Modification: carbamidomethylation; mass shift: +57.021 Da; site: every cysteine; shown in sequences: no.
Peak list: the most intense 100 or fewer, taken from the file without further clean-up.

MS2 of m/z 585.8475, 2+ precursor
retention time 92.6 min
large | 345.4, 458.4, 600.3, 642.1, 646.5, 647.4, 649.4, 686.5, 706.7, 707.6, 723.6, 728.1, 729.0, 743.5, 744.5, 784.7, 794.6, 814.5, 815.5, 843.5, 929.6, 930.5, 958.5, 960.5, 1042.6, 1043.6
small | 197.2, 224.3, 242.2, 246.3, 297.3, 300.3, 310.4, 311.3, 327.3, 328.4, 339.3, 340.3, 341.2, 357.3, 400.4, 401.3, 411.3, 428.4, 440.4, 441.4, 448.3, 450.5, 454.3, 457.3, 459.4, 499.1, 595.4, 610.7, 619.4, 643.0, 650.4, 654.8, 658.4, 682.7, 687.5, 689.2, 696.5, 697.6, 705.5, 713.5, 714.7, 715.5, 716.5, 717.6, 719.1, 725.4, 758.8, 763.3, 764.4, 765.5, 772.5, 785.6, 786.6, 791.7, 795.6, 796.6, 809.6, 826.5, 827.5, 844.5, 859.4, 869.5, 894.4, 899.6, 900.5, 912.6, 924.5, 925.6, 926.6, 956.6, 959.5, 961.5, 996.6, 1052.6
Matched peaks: 929.6 -> y9+, 1042.6 -> y10+, 814.5 -> y8+, 743.5 -> y7+, 930.5 -> y9+ 13C, 1043.6 -> y10+ 13C, 815.5 -> y8+ 13C, 458.4 -> y4+, 600.3 -> b6+, 686.5 -> y6+, 744.5 -> y7+ 13C, 345.4 -> y3+, 327.3 -> y3-H2O+, 357.3 -> b3+, 826.5 -> b8+, 996.6 -> b10+, 339.3 -> b3-H2O+, 428.4 -> b4+, 687.5 -> y6+ 13C, 796.6 -> y8-H2O+, 713.5 -> b7+, 242.2 -> b2+, 411.3 -> b4-NH3+, 440.4 -> y4-H2O+, 696.5 -> b7-NH3+, 827.5 -> b8+ 13C, 459.4 -> y4+ 13C, 224.3 -> b2-H2O+
Match: KLDAGDIIGIR (confident)
Mods: none; Theoretical neutral mass: 1169.6768 Da; Mass error: +3.1 ppm; Share of listed intensity explained: 43%; Bonds covered: 9 of 10; Order taken from the database: G9-I10

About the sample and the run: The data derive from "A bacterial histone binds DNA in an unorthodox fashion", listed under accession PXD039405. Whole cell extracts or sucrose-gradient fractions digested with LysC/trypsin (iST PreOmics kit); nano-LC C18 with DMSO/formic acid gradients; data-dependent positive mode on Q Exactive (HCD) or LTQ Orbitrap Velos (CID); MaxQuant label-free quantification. Protease: trypsin. Precursors were fragmented using CID. Fragments were measured at unit resolution, so match them within 0.5 m/z.